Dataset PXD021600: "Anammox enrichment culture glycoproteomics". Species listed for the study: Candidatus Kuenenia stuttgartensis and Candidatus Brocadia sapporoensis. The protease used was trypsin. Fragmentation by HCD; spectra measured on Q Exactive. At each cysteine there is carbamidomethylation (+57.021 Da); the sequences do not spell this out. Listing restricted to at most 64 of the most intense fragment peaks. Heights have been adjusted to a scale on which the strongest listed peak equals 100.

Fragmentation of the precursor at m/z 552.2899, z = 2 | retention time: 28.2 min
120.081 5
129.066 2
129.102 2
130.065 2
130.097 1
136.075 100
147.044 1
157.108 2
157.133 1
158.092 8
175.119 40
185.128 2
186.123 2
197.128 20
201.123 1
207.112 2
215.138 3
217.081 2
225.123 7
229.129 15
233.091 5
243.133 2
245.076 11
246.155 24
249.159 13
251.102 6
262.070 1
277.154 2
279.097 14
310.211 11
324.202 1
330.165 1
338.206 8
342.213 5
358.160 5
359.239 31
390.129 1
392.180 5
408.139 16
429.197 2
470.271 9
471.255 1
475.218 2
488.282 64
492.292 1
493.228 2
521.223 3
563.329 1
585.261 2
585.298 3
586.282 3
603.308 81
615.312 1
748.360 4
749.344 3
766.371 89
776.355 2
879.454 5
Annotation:
m/z 175.119: y1
m/z 246.155: y2
m/z 359.239: y3
m/z 488.282: y4
m/z 603.308: y5
m/z 766.371: y6
m/z 879.454: y7
m/z 225.123: b2
m/z 338.206: b3
m/z 157.108: y1-H2O
m/z 158.092: y1-NH3
m/z 229.129: y2-NH3
m/z 342.213: y3-NH3
m/z 470.271: y4-H2O
m/z 471.255: y4-NH3
m/z 585.298: y5-H2O
m/z 586.282: y5-NH3
m/z 748.360: y6-H2O
m/z 749.344: y6-NH3
m/z 207.112: b2-H2O
m/z 197.128: a2
m/z 310.211: a3
m/z 157.133: internal IA-CO
m/z 185.128: internal IA
m/z 215.138: internal EI-CO
m/z 217.081: internal DE-CO
m/z 243.133: internal EI
m/z 245.076: internal DE
m/z 249.159: internal IY-CO
m/z 251.102: internal YD-CO
m/z 277.154: internal IY
m/z 279.097: internal YD
m/z 358.160: internal DEI
m/z 390.129: internal YDE-H2O
m/z 392.180: internal IYD
m/z 408.139: internal YDE
m/z 429.197: internal DEIA
m/z 521.223: internal IYDE
m/z 136.075: Y immonium
Possible sequences:
- (pyro)-QLIYDEIAR [99%]
Modified residues: cyclisation to pyroglutamate on the N-terminus; Calculated mass: 1102.5659 Da; Precursor error: -0.6 ppm; Bonds covered: 7 of 8; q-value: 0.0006; Protein: Chaperonin GroEL (groEL, Q1PY41); Residues: 5-13; Order not fixed by the main ion series: Q1-L2